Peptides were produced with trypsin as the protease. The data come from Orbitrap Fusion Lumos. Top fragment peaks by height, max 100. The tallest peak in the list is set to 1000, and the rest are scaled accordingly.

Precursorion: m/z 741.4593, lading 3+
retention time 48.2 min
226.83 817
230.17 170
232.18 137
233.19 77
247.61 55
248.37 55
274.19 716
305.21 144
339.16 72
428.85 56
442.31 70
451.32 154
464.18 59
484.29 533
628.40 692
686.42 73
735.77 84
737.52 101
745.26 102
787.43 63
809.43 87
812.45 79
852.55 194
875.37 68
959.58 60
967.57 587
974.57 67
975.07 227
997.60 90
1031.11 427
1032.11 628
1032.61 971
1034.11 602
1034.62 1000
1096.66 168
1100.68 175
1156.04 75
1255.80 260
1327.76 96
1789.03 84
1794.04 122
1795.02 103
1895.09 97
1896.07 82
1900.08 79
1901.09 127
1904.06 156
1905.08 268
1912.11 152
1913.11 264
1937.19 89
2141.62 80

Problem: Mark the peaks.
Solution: y1 +K(+304.21) at 451.32 | y2^2 +K(+304.21) at 442.31 | y5 +PQF at 1255.80 | y5^2 at 628.40 | b1 +(+304.21)-K(+304.21) at 737.52 | b2 +D at 852.55 | b3 +D at 967.57 | b3^2 at 484.29 | cleaved tag at 305.21

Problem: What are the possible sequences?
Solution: (+304.21)-K(+304.21)DDPQFK(+304.21)K(+304.21) (high)

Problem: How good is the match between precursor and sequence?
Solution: We calculate m/z 741.4598, so the error is -0.7 ppm.

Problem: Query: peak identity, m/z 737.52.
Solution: What appears at m/z 737.52 is b1, namely the first residue (K), charge 1+.